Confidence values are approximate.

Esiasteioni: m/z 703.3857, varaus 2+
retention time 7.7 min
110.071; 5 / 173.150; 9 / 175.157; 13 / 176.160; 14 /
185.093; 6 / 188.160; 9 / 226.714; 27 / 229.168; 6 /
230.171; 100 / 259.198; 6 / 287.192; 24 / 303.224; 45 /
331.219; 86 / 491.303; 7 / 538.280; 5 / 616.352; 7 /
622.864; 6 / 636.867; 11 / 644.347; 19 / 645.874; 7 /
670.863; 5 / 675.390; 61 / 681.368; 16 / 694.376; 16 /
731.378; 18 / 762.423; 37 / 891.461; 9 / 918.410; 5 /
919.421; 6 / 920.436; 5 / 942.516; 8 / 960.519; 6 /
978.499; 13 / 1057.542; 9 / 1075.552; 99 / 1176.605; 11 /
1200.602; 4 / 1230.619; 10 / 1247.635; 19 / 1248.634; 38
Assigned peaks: y2+ +K(+229.16)D 491.303, y4+ +PS 675.390, y5+ +S 762.423, y6+ +E 891.461, y7+ +S 978.499, y8+ +P 1075.552, y8++ 538.280, b1+ +(+229.16)-T 331.219, b4+ +PSE 644.347, b5+ +S 731.378, b8++ +PSK(+229.16) 636.867, y8-H2O+ 1057.542, a1+ 303.224, a4+ 616.352, p-H2O++ 694.376, PS internal 185.093, cleaved tag 230.171
Possible identities: {"(+229.16)-TPSESPSK(+229.16)D": "99%"}
PTMs: a TMT 6/10/11-plex tag on the N-terminus and a TMT 6/10/11-plex tag on K8 | Formula: C54[13C]8H102N12[15N]2O22 | Matched intensity: 68% | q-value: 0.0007 | Species: Arabidopsis thaliana | Precursor neutral mass: 1404.757 Da

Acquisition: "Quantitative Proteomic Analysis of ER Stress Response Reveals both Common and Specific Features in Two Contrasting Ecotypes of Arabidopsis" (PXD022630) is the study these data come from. Source organism: Arabidopsis thaliana. Conditions of this sample: material: whole seedlings. Peptides were produced with trypsin as the protease. The fragmentation method was HCD, and the measurements were made on Q Exactive.